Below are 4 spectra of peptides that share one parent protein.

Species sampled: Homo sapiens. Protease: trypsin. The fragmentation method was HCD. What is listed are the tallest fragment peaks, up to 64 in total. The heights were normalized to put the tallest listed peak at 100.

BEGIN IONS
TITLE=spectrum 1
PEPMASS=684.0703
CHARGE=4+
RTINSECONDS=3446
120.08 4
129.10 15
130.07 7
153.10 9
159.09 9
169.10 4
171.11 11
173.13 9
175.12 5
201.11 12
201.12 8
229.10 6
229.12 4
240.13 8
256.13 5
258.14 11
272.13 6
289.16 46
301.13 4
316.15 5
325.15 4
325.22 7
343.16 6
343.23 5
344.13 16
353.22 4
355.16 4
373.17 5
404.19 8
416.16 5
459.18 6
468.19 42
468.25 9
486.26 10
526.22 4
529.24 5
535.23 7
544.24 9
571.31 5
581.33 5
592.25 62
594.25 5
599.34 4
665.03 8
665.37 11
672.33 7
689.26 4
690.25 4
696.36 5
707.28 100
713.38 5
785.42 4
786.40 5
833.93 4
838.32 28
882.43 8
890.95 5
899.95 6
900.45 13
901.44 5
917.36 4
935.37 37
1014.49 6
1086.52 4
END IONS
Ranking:
  LGSIDLNWDLKPASSSNPMDGMDNR: high
Fragment annotation: 175.12 [y1] | 289.16 [y2] | 404.19 [y3] | 535.23 [y4] | 592.25 [y5] | 707.28 [y6] | 838.32 [y7] | 935.37 [y8] | 468.19 [y8^2] | 171.11 [b2] | 258.14 [b3] | 486.26 [b5] | 599.34 [b6] | 713.38 [b7] | 1014.49 [b9] | 899.95 [b17^2] | 272.13 [y2-17] | 689.26 [y6-18] | 690.25 [y6-17] | 917.36 [y8-18] | 459.18 [y8-18^2] | 153.10 [b2-18] | 240.13 [b3-18] | 353.22 [b4-18] | 468.25 [b5-18] | 581.33 [b6-18] | 696.36 [b7-17] | 882.43 [b8-17] | 833.93 [b16-18^2] | 890.95 [b17-18^2] | 169.10 [int. PA] | 173.13 [int. SI-28] | 201.11 [int. PM-28] | 201.12 [int. SI] | 229.10 [int. PM] | 229.12 [int. ID] | 256.13 [int. PAS] | 301.13 [int. NW] | 316.15 [int. SID] | 343.16 [int. DLN] | 344.13 [int. PMD] | 373.17 [int. GSID] | 416.16 [int. NWD] | 529.24 [int. DLNW] | 544.24 [int. PASSSN] | 159.09 [imm(W)] | 900.45 [b17^2+i]

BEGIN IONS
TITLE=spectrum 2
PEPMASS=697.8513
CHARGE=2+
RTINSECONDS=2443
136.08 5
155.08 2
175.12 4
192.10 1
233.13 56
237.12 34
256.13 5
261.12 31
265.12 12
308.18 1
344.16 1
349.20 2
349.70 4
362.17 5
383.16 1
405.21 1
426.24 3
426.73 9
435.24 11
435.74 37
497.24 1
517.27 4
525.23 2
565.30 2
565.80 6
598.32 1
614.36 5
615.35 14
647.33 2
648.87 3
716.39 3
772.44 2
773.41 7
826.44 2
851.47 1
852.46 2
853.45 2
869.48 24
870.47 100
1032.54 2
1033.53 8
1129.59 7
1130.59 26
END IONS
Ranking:
  TYPYPGTPITQ[Deamidated]R: high
Fragment annotation: 175.12 [y1] | 405.21 [y3] | 615.35 [y5] | 716.39 [y6] | 773.41 [y7] | 870.47 [y8] | 435.74 [y8^2] | 1033.53 [y9] | 517.27 [y9^2] | 1130.59 [y10] | 565.80 [y10^2] | 647.33 [y11^2] | 265.12 [b2] | 362.17 [b3] | 525.23 [b4] | 598.32 [y5-17] | 349.70 [y6-18^2] | 852.46 [y8-18] | 426.73 [y8-18^2] | 344.16 [b3-18] | 237.12 [a2] | 497.24 [a4] | 155.08 [int. PG] | 233.13 [int. YP-28] | 256.13 [int. PGT] | 261.12 [int. YP] | 136.08 [imm(Y)]

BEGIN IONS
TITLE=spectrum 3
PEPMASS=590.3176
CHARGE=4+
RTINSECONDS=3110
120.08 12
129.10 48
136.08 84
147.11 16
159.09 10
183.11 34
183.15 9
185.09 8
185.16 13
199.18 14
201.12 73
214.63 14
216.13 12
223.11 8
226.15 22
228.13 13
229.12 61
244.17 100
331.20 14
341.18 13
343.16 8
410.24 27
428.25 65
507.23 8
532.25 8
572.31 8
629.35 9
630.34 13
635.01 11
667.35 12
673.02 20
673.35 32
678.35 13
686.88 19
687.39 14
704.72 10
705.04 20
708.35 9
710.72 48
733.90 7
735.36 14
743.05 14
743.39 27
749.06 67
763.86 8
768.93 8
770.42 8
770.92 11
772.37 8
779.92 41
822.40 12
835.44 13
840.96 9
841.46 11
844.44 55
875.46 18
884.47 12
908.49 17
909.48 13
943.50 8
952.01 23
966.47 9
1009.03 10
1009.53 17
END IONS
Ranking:
  LDLNSKEWIRPLASGSYPSPK: high
Fragment annotation: 147.11 [y1] | 244.17 [y2] | 331.20 [y3] | 428.25 [y4] | 214.63 [y4^2] | 678.35 [y6] | 735.36 [y7] | 822.40 [y8] | 630.34 [y12^2] | 686.88 [y13^2] | 779.92 [y14^2] | 844.44 [y15^2] | 908.49 [y16^2] | 952.01 [y17^2] | 635.01 [y17^3] | 1009.03 [y18^2] | 673.02 [y18^3] | 710.72 [y19^3] | 749.06 [y20^3] | 229.12 [b2] | 768.93 [b13^2] | 840.96 [b15^2] | 884.47 [b16^2] | 129.10 [y1-18] | 226.15 [y2-18] | 410.24 [y4-18] | 770.92 [y14-18^2] | 835.44 [y15-18^2] | 943.50 [y17-17^2] | 875.46 [b16-18^2] | 201.12 [a2] | 185.09 [int. PS] | 216.13 [int. SK] | 228.13 [int. LN] | 343.16 [int. DLN] | 136.08 [imm(Y)] | 159.09 [imm(W)] | 673.35 [y18^3+i] | 841.46 [b15^2+i] | 1009.53 [y18^2+i]

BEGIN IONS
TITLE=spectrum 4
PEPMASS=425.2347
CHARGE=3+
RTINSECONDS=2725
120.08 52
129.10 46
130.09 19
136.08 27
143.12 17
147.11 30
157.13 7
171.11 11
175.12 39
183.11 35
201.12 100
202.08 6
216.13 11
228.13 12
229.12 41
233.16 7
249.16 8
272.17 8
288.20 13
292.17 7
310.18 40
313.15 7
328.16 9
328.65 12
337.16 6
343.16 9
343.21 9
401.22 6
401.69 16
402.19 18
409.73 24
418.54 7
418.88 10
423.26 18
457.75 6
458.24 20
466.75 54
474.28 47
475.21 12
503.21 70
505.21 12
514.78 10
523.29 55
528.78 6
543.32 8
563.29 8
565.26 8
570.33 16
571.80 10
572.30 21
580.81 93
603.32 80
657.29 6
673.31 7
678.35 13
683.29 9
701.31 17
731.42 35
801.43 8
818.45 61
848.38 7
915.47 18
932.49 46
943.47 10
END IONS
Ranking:
  LDLNSKEWIR: high
Fragment annotation: 175.12 [y1] | 288.20 [y2] | 474.28 [y3] | 603.32 [y4] | 731.42 [y5] | 818.45 [y6] | 409.73 [y6^2] | 932.49 [y7] | 466.75 [y7^2] | 523.29 [y8^2] | 580.81 [y9^2] | 229.12 [b2] | 915.47 [y7-17] | 457.75 [y7-18^2] | 458.24 [y7-17^2] | 514.78 [y8-17^2] | 571.80 [y9-18^2] | 572.30 [y9-17^2] | 201.12 [a2] | 202.08 [int. NS] | 216.13 [int. SK] | 228.13 [int. LN] | 343.16 [int. DLN]

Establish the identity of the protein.
F-box only protein 42 (FBXO42, Q6P3S6).

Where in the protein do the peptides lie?
TYPYPGTPITQR (108-119), LDLNSKEWIR (154-163), LDLNSKEWIRPLASGSYPSPK (154-174), LGSIDLNWDLKPASSSNPMDGMDNR (497-521).

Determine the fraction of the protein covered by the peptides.
They cover 8% of the protein, 58 of its 717 residues.